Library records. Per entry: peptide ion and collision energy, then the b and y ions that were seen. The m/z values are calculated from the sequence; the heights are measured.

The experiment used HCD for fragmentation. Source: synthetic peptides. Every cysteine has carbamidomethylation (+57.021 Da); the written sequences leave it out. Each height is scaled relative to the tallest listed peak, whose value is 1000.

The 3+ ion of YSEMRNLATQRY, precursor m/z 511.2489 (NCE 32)
182.081;20(y1) 251.103;40(b2) 338.182;10(y2) 466.241;40(y3) 511.281;50(y8^2+) 567.289;180(y4) 576.801;260(y9^2+) 638.326;120(y5) 641.322;400(y10^2+) 675.833;90(b11^2+)
684.838;1000(y11^2+) 751.410;20(y6) 781.330;40(b6) 865.453;30(y7)

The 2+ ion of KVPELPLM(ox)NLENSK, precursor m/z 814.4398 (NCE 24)
228.171;69(b2) 567.350;69(b5) 700.858;1000(y12^2+) 750.392;103(y13^2+) 1061.530;207(y9) 1400.709;103(y12)

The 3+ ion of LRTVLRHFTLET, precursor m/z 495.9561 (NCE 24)
120.066;310(y1) 249.108;30(y2) 438.780;30(b7^2+) 512.314;60(b8^2+) 562.838;270(b9^2+) 619.380;590(b10^2+) 683.901;1000(b11^2+)

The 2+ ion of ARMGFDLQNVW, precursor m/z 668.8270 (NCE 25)
205.097;620(y1) 228.146;50(b2) 304.166;190(y2) 339.655;10(b6^2+) 359.186;10(b3) 396.197;90(b7^2+) 416.207;10(b4) 418.208;40(y3) 460.226;220(b8^2+) 517.248;870(b9^2+)
546.267;40(y4) 563.276;80(b5) 566.782;930(b10^2+) 659.351;20(y5) 678.303;220(b6) 774.378;20(y6) 791.387;290(b7) 919.445;600(b8) 1033.488;970(b9) 1132.557;1000(b10)

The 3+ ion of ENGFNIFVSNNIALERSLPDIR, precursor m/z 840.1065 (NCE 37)
175.119;170(y1) 244.093;30(b2) 288.203;1000(y2) 301.114;50(b3) 500.283;30(y4) 698.899;10(y12^2+) 700.399;20(y6) 799.436;70(y14^2+) 848.971;90(y15^2+) 856.500;10(y7)
922.505;170(y16^2+) 979.047;50(y17^2+) 1036.068;50(y18^2+) 1109.603;30(y19^2+) 1138.113;10(y20^2+) 1169.664;10(y10)

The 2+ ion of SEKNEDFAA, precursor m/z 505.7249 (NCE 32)
161.092;540(y2) 217.082;160(b2) 294.635;10(b5^2+) 308.160;20(y3) 345.177;40(b3) 352.148;290(b6^2+) 425.682;70(b7^2+) 459.220;70(b4) 461.201;10(b8^2+) 588.262;170(b5)
703.289;1000(b6) 794.368;120(y7) 850.358;540(b7) 921.395;60(b8)

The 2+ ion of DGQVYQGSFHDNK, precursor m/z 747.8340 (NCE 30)
147.113;30(y1) 173.056;130(b2) 261.156;170(y2) 301.114;1000(b3) 376.183;110(y3) 400.183;290(b4) 466.715;10(y8^2+) 513.242;190(y4) 548.246;80(y9^2+) 563.246;90(b5)
597.781;70(y10^2+) 660.310;90(y5) 661.810;20(y11^2+) 690.321;60(y12^2+) 691.305;30(b6) 747.342;110(y6) 748.326;100(b7) 804.363;570(y7) 932.422;210(y8) 1095.485;890(y9)
1119.485;30(b10) 1194.554;240(y10) 1234.512;50(b11) 1348.555;10(b12)

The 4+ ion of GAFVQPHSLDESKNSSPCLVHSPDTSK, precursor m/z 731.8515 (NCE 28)
129.066;88(b2) 147.113;188(y1) 234.145;50(y2) 276.134;525(b3) 335.193;125(y3) 375.203;325(b4) 386.185;50(y7^2+) 435.719;50(y8^2+) 503.261;88(b5) 533.258;75(b15^3+)
547.272;175(y5) 581.949;75(y16^3+) 620.803;175(y11^2+) 624.963;75(y17^3+) 634.304;250(y6) 664.319;50(y12^2+) 707.835;38(y13^2+) 730.011;50(y20^3+) 764.857;137(y14^2+) 771.363;225(y7)
775.697;225(y21^3+) 808.048;1000(y22^3+) 850.734;112(y23^3+) 864.071;38(b24^3+) 870.432;75(y8) 872.420;75(y16^2+) 883.757;125(y24^3+) 932.780;88(y25^3+) 971.442;162(b18^2+) 983.516;50(y9)
994.455;38(y18^2+) 1050.997;38(y19^2+) 1052.516;62(b10) 1094.513;88(y20^2+) 1163.042;50(y21^2+) 1181.559;50(b11) 1211.569;100(y22^2+) 1240.599;50(y11)

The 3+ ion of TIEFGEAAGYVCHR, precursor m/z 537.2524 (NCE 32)
175.119;220(y1) 215.139;580(b2) 286.142;40(y4^2+) 312.178;130(y2) 344.182;120(b3) 367.674;40(y5^2+) 396.185;80(y6^2+) 431.703;200(y7^2+) 467.222;200(y8^2+) 472.209;350(y3)
531.743;40(y9^2+) 560.254;280(y10^2+) 571.277;360(y4) 633.788;200(y11^2+) 698.309;190(y12^2+) 734.340;240(y5) 791.362;1000(y6) 862.399;740(y7) 933.436;460(y8) 1062.479;50(y9)
1119.500;260(y10)

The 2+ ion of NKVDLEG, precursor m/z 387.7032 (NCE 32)
205.082;80(y2) 229.124;172(b4^2+) 243.145;368(b2) 342.214;253(b3) 457.241;1000(b4) 570.325;736(b5) 660.356;57(y6)

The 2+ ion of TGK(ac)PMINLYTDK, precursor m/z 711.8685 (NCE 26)
262.140;10(y2) 329.182;420(b3) 363.187;20(y3) 526.251;20(y4) 547.781;80(y9^2+) 632.834;150(y10^2+) 639.335;20(y5) 670.359;20(b6) 753.378;40(y6) 866.462;30(y7)
997.502;30(y8) 1094.555;1000(y9)